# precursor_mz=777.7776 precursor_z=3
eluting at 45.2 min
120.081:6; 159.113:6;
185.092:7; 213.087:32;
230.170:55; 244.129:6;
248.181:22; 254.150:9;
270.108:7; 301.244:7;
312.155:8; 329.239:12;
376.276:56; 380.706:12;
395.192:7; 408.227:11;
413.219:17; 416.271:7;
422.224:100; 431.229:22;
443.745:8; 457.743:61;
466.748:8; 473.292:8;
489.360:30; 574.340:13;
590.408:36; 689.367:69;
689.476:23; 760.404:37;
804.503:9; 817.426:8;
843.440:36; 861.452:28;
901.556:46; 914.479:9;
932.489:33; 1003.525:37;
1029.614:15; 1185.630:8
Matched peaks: 376.276 y1, 489.360 y2, 590.408 y3, 689.476 y4, 804.503 y5, 901.556 y6, 1029.614 y8, 329.239 b1, 416.271 b2, 473.292 b3, 574.340 b4, 689.367 b5, 760.404 b6, 861.452 b7, 932.489 b8, 1003.525 b9, 843.440 b7-H2O, 914.479 b8-H2O, 1185.630 b11-H2O, 301.244 a1, 185.092 internal PD-CO, 213.087 internal PD, 244.129 internal ATA, 312.155 internal PDV, 230.170 cleaved tag
Suggested sequence: [TMT6plex]-VSGTDATAALSVGAPDVTLK[TMT6plex] (99%)
Elemental formula: C96[13C]8H177N23[15N]2O34
Calculated mass: 2330.3099 Da
Error: +0.5 ppm
Bond coverage: 16 of 19
Protein: AHNAK nucleoprotein (Ahnak, A0ABK0LFP9)
Location: 5149-5168
Precursor neutral mass: 2330.311 Da
Residues the ladder does not order: L10-V12, G13-A14

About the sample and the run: Species of origin: Rattus norvegicus. The sample: material: whole brain. Digestion of the proteins employed trypsin. The instrument was Orbitrap Fusion, and the fragmentation method was HCD.